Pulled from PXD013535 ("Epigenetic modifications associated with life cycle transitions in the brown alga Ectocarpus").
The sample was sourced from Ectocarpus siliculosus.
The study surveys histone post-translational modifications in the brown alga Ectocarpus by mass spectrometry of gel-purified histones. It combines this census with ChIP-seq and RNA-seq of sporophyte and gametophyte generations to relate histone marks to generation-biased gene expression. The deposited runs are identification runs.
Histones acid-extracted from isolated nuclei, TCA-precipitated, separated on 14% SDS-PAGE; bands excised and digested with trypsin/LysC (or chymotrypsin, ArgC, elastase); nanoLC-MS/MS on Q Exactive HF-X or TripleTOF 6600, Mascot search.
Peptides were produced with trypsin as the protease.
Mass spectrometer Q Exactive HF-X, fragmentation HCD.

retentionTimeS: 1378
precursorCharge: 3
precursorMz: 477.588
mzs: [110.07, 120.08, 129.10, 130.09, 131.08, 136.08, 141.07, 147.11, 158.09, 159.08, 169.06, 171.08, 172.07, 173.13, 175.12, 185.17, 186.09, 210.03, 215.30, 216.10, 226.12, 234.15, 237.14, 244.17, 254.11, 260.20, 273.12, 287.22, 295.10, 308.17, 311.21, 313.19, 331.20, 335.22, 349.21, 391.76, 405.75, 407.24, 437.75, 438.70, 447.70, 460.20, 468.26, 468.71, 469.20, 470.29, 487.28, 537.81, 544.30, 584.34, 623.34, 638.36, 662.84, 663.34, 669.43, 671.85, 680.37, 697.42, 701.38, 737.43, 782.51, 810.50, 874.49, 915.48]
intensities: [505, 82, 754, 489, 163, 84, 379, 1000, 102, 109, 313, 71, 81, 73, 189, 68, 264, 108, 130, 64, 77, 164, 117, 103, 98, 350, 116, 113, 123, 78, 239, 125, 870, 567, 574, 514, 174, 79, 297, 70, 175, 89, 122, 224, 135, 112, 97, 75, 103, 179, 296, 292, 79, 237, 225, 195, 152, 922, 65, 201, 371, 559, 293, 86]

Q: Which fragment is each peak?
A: 110.07 immonium H, 129.10 y1-H2O+, 130.09 y1-NH3+, 147.11 y1+, 158.09 a2+, 169.06 b2-NH3+, 186.09 b2+, 226.12 y4-NH3++, 234.15 y2+, 273.12 int GNT, 308.17 int GIH, 313.19 y3-H2O+, 331.20 y3+, 407.24 int HVGI, 437.75 y8++, 468.26 y4+, 487.28 y9++, 537.81 y10++, 623.34 y12++, 638.36 y6+, 671.85 y13-NH3++, 680.37 y13++, 737.43 y7+, 874.49 y8+

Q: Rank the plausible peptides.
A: ANGNTVHVGIHPSK
ID confidence: very high

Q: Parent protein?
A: 50S ribosomal protein L24, chloroplastic (Esi_0091_0005, D7G8N0), residues 115 to 128.